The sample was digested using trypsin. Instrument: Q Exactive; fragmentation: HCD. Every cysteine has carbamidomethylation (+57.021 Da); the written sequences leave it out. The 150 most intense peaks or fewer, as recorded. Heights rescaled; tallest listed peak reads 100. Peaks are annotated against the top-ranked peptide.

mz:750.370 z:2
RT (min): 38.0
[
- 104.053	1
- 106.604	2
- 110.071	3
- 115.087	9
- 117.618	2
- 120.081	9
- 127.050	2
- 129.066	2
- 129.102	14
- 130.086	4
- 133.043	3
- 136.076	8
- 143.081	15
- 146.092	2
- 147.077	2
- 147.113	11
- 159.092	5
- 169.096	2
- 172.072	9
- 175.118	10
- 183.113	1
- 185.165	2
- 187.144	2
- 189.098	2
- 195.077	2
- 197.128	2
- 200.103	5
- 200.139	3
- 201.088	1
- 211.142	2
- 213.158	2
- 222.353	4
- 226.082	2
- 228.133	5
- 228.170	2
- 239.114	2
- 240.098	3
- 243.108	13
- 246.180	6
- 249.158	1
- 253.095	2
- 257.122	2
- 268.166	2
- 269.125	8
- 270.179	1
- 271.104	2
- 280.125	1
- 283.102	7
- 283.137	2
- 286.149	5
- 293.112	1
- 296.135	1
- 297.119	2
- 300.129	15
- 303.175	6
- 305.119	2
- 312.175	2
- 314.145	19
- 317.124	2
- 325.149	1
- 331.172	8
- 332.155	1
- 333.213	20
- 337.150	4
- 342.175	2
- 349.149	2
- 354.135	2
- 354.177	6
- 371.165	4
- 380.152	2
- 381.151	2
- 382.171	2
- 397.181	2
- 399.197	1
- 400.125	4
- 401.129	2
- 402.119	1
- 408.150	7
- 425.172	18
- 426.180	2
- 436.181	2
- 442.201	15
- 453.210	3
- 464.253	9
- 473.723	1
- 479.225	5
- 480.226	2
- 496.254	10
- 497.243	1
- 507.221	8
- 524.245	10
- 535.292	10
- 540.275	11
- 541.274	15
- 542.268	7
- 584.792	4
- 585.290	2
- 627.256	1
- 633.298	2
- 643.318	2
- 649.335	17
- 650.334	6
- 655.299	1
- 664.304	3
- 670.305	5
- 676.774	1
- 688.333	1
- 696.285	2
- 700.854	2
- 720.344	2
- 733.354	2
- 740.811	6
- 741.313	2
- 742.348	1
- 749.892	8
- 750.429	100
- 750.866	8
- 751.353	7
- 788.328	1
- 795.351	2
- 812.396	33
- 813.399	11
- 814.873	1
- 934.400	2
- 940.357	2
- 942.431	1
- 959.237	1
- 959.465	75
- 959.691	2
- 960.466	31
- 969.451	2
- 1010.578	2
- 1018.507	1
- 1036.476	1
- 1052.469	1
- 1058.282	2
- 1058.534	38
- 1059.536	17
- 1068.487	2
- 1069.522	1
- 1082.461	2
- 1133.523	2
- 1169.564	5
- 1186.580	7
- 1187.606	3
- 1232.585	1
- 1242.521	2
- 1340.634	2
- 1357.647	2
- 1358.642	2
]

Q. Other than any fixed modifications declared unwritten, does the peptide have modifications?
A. No.

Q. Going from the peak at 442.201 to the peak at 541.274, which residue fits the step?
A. Observed 99.073, residue mass 99.068, matched to valine (V).

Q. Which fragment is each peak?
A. [(104.053, "imm. M"), (115.087, "a2"), (120.081, "imm. F"), (129.066, "internal AG"), (129.102, "y1-H2O"), (130.086, "y1-NH3"), (136.076, "imm. Y"), (143.081, "b2"), (147.113, "y1"), (172.072, "internal GN"), (200.103, "b3"), (200.139, "internal QV-CO"), (228.133, "internal QV"), (228.170, "y2-H2O"), (243.108, "internal NQ"), (246.180, "y2"), (286.149, "a4"), (296.135, "b4-H2O"), (297.119, "b4-NH3"), (300.129, "internal GNQ"), (314.145, "b4"), (333.213, "y3"), (342.175, "internal NQV"), (349.149, "internal YNA"), (371.165, "internal AGNQ"), (399.197, "internal GNQV"), (425.172, "b5-NH3"), (426.180, "b5-NH3 iso1"), (442.201, "b5"), (464.253, "y4"), (524.245, "b6-NH3"), (535.292, "y5"), (541.274, "b6"), (584.792, "y10-H2O++"), (585.290, "y10-H2O++ iso1"), (649.335, "y6"), (650.334, "y6 iso1"), (688.333, "b7"), (812.396, "y7"), (813.399, "y7 iso1"), (942.431, "y8-NH3"), (959.465, "y8"), (960.466, "y8 iso1"), (1036.476, "b10"), (1058.534, "y9"), (1059.536, "y9 iso1"), (1169.564, "y10-NH3"), (1186.580, "y10"), (1340.634, "y12-NH3"), (1357.647, "y12"), (1358.642, "y12 iso1")]

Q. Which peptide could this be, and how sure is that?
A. AAGNQVFYNAMSVK
Chance of being right: 0.99

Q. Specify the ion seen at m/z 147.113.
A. The signal at m/z 147.113 is annotated y1: the last residue (K), charge 1+.

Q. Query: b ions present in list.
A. b2, b3, b4, b5, b6, b7 and b10.

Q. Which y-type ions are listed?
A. y1, y2, y3, y4, y5, y6, y7, y8, y9, y10 and y12.